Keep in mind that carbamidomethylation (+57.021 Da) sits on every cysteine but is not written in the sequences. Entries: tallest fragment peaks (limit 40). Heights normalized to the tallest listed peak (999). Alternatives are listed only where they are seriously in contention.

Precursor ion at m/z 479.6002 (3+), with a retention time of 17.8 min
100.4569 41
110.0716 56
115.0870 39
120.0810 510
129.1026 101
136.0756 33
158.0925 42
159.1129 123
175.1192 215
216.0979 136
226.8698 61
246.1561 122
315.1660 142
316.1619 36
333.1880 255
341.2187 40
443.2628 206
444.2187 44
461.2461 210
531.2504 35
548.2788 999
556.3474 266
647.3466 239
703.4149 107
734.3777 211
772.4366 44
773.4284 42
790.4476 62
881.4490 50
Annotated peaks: 175.1192 = y1 +R | 246.1561 = y2 +A | 333.1880 = y3 +S | 461.2461 = y4 +Q | 548.2788 = y5 +S | 647.3466 = y6 +V | 734.3777 = y7 +S | 881.4490 = y8 +F | 443.2628 = b4 | 556.3474 = b5 +L | 703.4149 = b6 +F | 790.4476 = b7 +S | 158.0925 = y1-NH3 | 316.1619 = y3-NH3 | 444.2187 = y4-NH3 | 531.2504 = y5-NH3 | 772.4366 = b7-H2O | 216.0979 = int. SQ | 315.1660 = int. SQV | 341.2187 = int. QVL | 120.0810 = Imm-F
Top hit: KSQVLFSVSQSAR - 99%
Modifications: none
Calculated mass: 1435.7783 Da
Precursor error: +0.3 ppm
Backbone bonds with an ion: 9 of 12
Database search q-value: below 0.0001
Neutral mass: 1435.779 Da

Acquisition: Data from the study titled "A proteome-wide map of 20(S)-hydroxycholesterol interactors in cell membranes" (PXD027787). Material from Mus musculus was analysed. The digesting enzyme was trypsin. Fragmentation was carried out by HCD.